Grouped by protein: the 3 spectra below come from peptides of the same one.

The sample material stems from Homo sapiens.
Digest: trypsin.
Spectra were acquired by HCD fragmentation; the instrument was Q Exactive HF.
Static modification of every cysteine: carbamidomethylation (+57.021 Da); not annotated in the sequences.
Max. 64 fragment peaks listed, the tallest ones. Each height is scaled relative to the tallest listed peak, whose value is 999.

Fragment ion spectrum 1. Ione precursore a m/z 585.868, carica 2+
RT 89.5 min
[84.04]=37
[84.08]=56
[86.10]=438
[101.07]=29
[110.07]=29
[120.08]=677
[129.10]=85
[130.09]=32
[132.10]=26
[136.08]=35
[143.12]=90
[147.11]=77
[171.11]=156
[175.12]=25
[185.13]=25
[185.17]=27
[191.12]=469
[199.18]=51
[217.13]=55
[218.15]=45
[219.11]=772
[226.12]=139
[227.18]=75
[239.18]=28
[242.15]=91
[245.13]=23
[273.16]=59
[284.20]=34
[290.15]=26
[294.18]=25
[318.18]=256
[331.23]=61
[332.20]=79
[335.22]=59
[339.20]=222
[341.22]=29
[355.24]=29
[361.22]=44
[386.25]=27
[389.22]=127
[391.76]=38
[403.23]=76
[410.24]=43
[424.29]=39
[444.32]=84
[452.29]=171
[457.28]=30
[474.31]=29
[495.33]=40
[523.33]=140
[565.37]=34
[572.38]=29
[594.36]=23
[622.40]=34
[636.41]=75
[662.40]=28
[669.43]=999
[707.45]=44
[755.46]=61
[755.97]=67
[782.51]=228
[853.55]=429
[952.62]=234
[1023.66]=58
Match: FAVALPQLLAK (99%)
Peak annotations: 84.04 (imm(Q-17)), 84.08 (imm(K-17)), 86.10 (imm(L/I)), 101.07 (imm(Q)), 120.08 (imm(F)), 129.10 (y1-18), 130.09 (y1-17), 143.12 (int AV-28), 147.11 (y1), 171.11 (int AV), 185.13 (int AL), 191.12 (a2), 199.18 (int LL-28), 218.15 (y2), 219.11 (b2), 226.12 (int PQ), 227.18 (int LL), 242.15 (int QL), 284.20 (int VAL), 318.18 (b3), 331.23 (y3), 335.22 (y6^2+), 339.20 (int LPQ), 355.24 (int QLL), 361.22 (a4), 389.22 (b4), 391.76 (y7^2+), 410.24 (int ALPQ), 444.32 (y4), 452.29 (int LPQL), 523.33 (int PQLLA), 572.38 (y5), 669.43 (y6), 782.51 (y7), 853.55 (y8), 952.62 (y9), 1023.66 (y10)

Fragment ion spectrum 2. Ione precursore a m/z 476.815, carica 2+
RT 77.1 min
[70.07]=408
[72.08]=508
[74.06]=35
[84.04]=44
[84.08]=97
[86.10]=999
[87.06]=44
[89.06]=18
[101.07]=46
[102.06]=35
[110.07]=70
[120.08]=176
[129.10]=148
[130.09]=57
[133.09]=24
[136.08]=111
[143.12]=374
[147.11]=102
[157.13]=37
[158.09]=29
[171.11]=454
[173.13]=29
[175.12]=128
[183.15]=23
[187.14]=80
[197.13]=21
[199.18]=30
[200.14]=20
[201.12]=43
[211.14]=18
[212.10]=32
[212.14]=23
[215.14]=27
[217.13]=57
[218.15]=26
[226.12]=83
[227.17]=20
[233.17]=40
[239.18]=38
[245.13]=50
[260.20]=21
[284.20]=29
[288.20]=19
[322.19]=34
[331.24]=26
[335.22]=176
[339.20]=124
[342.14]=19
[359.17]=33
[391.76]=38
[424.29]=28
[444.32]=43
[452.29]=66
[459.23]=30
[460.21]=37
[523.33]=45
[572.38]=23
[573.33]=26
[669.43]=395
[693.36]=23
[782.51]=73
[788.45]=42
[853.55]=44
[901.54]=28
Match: VALPQLLAK (99%)
Peak annotations: 70.07 (imm(P)), 72.08 (imm(V)), 84.04 (imm(Q-17)), 84.08 (imm(K-17)), 86.10 (imm(L/I)), 101.07 (imm(Q)), 129.10 (y1-18), 130.09 (y1-17), 143.12 (a2), 147.11 (y1), 171.11 (b2), 183.15 (int LP-28), 199.18 (int LL-28), 200.14 (y2-18), 201.12 (y2-17), 211.14 (int LP), 218.15 (y2), 226.12 (int PQ), 227.17 (int LL), 284.20 (b3), 331.24 (y3), 335.22 (y6^2+), 339.20 (int LPQ), 391.76 (y7^2+), 444.32 (y4), 452.29 (int LPQL), 523.33 (int PQLLA), 572.38 (y5), 669.43 (y6), 782.51 (y7), 853.55 (y8)

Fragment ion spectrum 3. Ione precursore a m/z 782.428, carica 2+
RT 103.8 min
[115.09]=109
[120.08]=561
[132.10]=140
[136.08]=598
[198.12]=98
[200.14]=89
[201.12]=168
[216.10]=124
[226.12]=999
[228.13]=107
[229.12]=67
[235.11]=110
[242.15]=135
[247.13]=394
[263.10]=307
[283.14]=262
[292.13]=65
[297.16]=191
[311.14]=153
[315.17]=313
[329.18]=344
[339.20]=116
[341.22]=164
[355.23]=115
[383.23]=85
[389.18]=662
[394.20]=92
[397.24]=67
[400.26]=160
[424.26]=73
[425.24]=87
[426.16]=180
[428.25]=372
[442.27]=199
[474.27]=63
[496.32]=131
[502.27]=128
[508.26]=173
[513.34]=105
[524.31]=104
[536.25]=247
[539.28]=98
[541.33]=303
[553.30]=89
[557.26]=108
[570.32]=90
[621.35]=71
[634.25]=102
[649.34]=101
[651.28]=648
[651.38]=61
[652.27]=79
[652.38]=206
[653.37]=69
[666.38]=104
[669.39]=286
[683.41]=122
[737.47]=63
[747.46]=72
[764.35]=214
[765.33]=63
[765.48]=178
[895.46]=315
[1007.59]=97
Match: VTNLLQLPQYFDL (99%)
Peak annotations: 120.08 (imm(F)), 132.10 (y1), 136.08 (imm(Y)), 201.12 (b2), 229.12 (y2-18), 247.13 (y2), 297.16 (b3-18), 315.17 (b3), 329.18 (int TNL), 339.20 (int QLP), 341.22 (int NLL), 355.23 (int LLQ), 389.18 (int PQY), 394.20 (y3), 400.26 (a4), 426.16 (int YFD), 428.25 (b4), 442.27 (int TNLL), 502.27 (int LPQY), 513.34 (a5), 524.31 (b5-17), 536.25 (int PQYF), 541.33 (b5), 557.26 (y4), 651.28 (int PQYFD), 651.38 (b6-18), 669.39 (b6), 895.46 (y7), 1007.59 (b9)

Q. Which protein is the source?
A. Cohesin subunit SA-2 (STAG2, Q8N3U4).

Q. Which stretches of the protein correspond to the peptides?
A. FAVALPQLLAK (567-577), VALPQLLAK (569-577), VTNLLQLPQYFDL (585-597).

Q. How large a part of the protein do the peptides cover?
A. Coverage: 24 of 1231 residues, 2%.